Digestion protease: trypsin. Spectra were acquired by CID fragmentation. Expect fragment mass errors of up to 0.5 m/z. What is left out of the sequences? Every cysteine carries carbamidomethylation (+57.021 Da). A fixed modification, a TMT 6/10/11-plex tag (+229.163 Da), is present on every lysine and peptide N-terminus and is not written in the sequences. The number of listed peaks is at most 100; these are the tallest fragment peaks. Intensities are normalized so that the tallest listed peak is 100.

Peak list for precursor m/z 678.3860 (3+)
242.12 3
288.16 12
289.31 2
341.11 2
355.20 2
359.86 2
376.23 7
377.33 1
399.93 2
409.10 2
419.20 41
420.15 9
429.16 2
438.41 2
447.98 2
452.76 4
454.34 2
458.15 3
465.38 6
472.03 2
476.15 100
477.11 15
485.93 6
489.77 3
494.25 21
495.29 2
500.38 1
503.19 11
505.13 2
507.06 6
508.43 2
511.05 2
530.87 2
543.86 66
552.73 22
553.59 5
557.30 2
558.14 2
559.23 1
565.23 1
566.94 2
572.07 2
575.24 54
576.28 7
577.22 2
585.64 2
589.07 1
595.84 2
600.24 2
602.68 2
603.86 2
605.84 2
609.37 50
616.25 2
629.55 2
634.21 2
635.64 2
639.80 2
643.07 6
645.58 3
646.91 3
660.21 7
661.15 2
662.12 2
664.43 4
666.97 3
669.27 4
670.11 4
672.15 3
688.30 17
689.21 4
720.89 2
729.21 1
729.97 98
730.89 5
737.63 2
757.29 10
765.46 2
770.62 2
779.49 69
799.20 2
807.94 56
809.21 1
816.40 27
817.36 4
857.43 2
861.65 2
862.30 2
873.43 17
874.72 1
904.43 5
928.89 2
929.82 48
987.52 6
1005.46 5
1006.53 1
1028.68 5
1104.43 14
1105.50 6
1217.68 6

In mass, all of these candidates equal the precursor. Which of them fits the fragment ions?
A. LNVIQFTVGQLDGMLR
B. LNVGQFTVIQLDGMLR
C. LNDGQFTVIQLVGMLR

Answer: C (LNDGQFTVIQLVGMLR). Matching the b and y ions to the spectrum gives 4 for A, 4 for B and 18 for C.

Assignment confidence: 99%
Fragment ions: {"288.16": "y2", "419.20": "y3", "420.15": "y3 13C", "458.15": "y4-H2O", "465.38": "y8++", "476.15": "y4", "477.11": "y4 13C", "503.19": "b7++", "543.86": "b8-H2O++", "552.73": "b8++", "575.24": "y5", "576.28": "y5 13C", "600.24": "b9-H2O++", "609.37": "b9++", "664.43": "b10-H2O++", "688.30": "y6", "689.21": "y6 13C", "720.89": "b11-H2O++", "729.97": "b11++", "757.29": "b5", "779.49": "b12++", "807.94": "b13++", "816.40": "y7", "817.36": "y7 13C", "873.43": "b14++", "904.43": "b6", "929.82": "b15++", "1005.46": "b7", "1006.53": "b7 13C", "1028.68": "y9", "1104.43": "b8", "1105.50": "b8 13C", "1217.68": "b9"}